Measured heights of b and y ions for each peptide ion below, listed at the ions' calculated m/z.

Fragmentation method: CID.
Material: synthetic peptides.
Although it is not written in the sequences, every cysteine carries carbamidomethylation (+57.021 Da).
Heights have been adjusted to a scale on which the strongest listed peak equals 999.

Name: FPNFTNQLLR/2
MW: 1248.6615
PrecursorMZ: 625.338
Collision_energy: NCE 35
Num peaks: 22
175.119 3 y_1
245.128 73 b_2
288.203 63 y_2
322.198 2 y_5²⁺
359.171 98 b_3
372.722 6 y_6²⁺
401.287 77 y_3
446.256 18 y_7²⁺
503.277 47 y_8²⁺
506.240 83 b_4
529.346 66 y_4
551.804 999 y_9²⁺
607.287 115 b_5
643.389 170 y_5
721.330 26 b_6
744.436 493 y_6
849.389 25 b_7
891.505 282 y_7
962.473 17 b_8
1005.548 378 y_8
1075.557 32 b_9
1102.600 27 y_9

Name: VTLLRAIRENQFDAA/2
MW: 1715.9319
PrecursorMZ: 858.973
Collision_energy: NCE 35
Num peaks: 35
276.119 1 y_3
314.207 2 b_3
384.261 1 b_7²⁺
423.187 2 y_4
427.292 3 b_4
462.311 7 b_8²⁺
475.720 1 y_8²⁺
526.832 17 b_9²⁺
532.262 1 y_9²⁺
551.246 3 y_5
583.393 26 b_5
583.854 26 b_10²⁺
645.831 3 y_11²⁺
647.883 11 b_11²⁺
654.430 9 b_6
665.289 4 y_6
702.373 5 y_12²⁺
721.417 18 b_12²⁺
758.915 7 y_13²⁺
767.514 27 b_7
778.931 999 b_13²⁺
794.332 6 y_7
809.439 6 y_14²⁺
814.449 45 b_14²⁺
923.615 13 b_8
950.433 12 y_8
1052.657 6 b_9
1063.517 10 y_9
1134.554 28 y_10
1166.700 2 b_10
1290.655 1 y_11
1294.759 1 b_11
1403.739 1 y_12
1441.827 1 b_12
1516.823 1 y_13

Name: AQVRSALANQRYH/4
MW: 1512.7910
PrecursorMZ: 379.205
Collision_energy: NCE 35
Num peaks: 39
156.077 11 y_1
159.085 2 y_3³⁺
160.074 1 y_2²⁺
200.103 53 b_2
228.140 14 b_4²⁺
238.124 1 y_3²⁺
263.465 1 y_6³⁺
271.656 2 b_5²⁺
299.171 5 b_3
301.159 9 y_7³⁺
302.154 3 y_4²⁺
307.174 13 b_6²⁺
319.140 3 y_2
324.839 2 y_8³⁺
353.849 3 y_9³⁺
359.175 11 y_5²⁺
363.716 5 b_7²⁺
394.694 24 y_6²⁺
399.227 4 b_11³⁺
399.235 4 b_8²⁺
405.883 63 y_10³⁺
438.906 999 y_11³⁺
451.236 37 y_7²⁺
455.272 3 b_4
456.257 2 b_9²⁺
475.241 8 y_3
481.592 179 y_12³⁺
486.754 7 y_8²⁺
520.286 1 b_10²⁺
530.270 31 y_9²⁺
542.305 2 b_5
598.336 4 b_11²⁺
603.300 3 y_4
608.321 1 y_10²⁺
613.342 4 b_6
717.343 2 y_5
726.426 1 b_7
788.380 1 y_6
797.463 1 b_8

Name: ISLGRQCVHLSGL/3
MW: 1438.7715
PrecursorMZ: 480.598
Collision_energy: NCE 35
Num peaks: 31
189.123 15 y_2
201.123 147 b_2
264.169 3 b_5²⁺
276.155 15 y_3
313.187 1 y_6²⁺
314.207 6 b_3
328.198 6 b_6²⁺
371.229 5 b_4
389.239 16 y_4
393.202 4 y_7²⁺
408.213 11 b_7²⁺
457.232 6 y_8²⁺
457.747 6 b_8²⁺
526.277 78 b_9²⁺
526.298 78 y_5
535.282 11 y_9²⁺
563.793 243 y_10²⁺
582.819 52 b_10²⁺
620.335 999 y_11²⁺
625.367 10 y_6
626.335 70 b_11²⁺
654.846 224 b_12²⁺
655.389 250 b_6
663.851 824 y_12²⁺
785.397 6 y_7
815.419 1 b_7
913.456 3 y_8
914.488 2 b_8
1051.547 1 b_9
1069.557 1 y_9
1126.579 1 y_10

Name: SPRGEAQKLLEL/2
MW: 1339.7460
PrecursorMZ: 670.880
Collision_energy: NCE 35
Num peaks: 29
185.092 1 b_2
261.145 18 y_2
341.193 32 b_3
372.237 9 y_6²⁺
374.229 20 y_3
398.215 38 b_4
407.755 10 y_7²⁺
427.728 59 b_8²⁺
472.277 30 y_8²⁺
484.270 310 b_9²⁺
487.313 19 y_4
527.257 183 b_5
540.812 455 b_10²⁺
578.838 62 y_10²⁺
598.294 95 b_6
605.333 999 b_11²⁺
615.408 118 y_5
627.364 77 y_11²⁺
726.353 183 b_7
743.466 73 y_6
814.503 24 y_7
854.448 145 b_8
943.546 5 y_8
967.532 116 b_9
1000.567 15 y_9
1080.616 41 b_10
1156.668 3 y_10
1209.659 13 b_11
1253.721 1 y_11